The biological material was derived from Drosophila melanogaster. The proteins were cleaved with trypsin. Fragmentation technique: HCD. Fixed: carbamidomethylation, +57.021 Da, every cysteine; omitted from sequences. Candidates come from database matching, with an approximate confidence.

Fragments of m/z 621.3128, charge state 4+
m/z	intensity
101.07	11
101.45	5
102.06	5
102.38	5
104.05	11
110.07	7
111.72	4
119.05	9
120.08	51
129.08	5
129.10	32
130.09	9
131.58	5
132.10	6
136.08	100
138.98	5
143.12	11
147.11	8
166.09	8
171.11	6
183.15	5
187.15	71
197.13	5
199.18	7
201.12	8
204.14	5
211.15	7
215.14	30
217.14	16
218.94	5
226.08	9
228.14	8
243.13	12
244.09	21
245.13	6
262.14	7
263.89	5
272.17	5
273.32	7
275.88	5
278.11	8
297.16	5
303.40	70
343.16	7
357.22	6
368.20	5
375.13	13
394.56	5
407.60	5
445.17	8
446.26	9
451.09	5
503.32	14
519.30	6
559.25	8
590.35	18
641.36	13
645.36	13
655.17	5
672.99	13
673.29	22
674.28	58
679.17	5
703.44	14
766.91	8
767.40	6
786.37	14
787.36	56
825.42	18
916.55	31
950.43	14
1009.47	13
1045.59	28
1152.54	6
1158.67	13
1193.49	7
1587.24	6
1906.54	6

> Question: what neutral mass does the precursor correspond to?
The value is 2481.222 Da, the product of (m/z − 1.00728) and 4.

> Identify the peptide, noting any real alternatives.
TREGN[+0.9840]DLYNEMIEGGVISLKDK (95%)

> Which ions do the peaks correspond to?
147.11: y1 +K | 262.14: y2 +D | 503.32: y4 +LK | 590.35: y5 +S | 703.44: y6 +I | 916.55: y9 +GGV | 1045.59: y10 +E | 1158.67: y11 +I | 645.36: y12++ +M | 766.91: y14++ +NE | 559.25: b5 | 674.28: b6 +D | 787.36: b7 +L | 950.43: b8 +Y | 129.10: y1-H2O | 130.09: y1-NH3 | 226.08: EGG-H2O internal | 244.09: EGG internal | 343.16: EGGV internal | 375.13: NEM internal | 102.06: imm. E | 104.05: imm. M | 136.08: imm. Y